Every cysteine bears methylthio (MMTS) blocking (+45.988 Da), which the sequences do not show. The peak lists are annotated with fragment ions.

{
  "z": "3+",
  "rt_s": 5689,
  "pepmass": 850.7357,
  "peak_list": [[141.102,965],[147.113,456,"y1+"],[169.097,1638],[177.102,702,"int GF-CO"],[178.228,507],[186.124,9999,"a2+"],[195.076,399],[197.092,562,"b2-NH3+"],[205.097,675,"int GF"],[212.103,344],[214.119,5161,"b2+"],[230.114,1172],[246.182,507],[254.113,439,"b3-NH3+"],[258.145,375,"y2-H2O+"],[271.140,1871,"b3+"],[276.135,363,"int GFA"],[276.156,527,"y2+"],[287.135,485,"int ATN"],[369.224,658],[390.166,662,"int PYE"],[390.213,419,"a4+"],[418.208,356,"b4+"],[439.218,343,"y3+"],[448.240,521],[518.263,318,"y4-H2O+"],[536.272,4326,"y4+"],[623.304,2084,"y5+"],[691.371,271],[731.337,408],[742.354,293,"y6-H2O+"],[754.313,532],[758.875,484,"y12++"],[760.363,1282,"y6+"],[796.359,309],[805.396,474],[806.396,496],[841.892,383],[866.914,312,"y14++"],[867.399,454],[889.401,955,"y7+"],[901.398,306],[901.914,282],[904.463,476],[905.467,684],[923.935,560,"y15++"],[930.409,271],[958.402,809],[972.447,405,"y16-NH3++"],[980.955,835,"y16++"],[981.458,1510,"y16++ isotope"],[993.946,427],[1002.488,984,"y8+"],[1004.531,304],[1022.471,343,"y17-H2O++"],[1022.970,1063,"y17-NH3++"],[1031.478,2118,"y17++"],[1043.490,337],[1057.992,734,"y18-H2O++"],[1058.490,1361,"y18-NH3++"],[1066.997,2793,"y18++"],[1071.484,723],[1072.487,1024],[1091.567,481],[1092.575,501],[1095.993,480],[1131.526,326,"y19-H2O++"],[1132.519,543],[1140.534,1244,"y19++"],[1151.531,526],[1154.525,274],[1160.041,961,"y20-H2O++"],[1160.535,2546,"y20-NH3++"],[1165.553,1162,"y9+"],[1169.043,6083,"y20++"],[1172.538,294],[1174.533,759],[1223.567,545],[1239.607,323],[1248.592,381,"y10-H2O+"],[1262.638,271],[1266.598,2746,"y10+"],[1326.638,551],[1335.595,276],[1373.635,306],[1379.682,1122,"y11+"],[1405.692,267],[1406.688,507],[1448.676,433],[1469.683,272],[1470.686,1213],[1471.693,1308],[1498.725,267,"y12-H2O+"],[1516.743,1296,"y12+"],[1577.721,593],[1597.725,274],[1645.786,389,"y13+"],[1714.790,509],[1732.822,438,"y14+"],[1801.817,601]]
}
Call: NVGFATNNSEHITYLEHSPYEK
ID confidence: firm
Modifications: none; Molecular formula: C113H164N30O38; Mass error: +1.2 ppm; Cleavages seen: 20 of 21; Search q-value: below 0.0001; Protein: Cell division cycle 5-like protein (Cdc5l, Q6A068); Residues: 602-623; Protein's organism: Mus musculus; Precursor neutral mass: 2549.185 Da

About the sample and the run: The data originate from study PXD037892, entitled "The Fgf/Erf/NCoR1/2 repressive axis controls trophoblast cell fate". Sample organism: Mus musculus. Experimental condition: strain: TSGFP trophoblast stem cell line; material: trophoblast stem cells; genotype: Tbl1x-3xFlag overexpression; treatment: PD0325901; dose: 3 µM; extract: anti-FLAG co-immunoprecipitation of nuclear extract, on-bead digest; method: Orbitrap Fusion Lumos. The digesting enzyme was trypsin. Peptides were fragmented with HCD.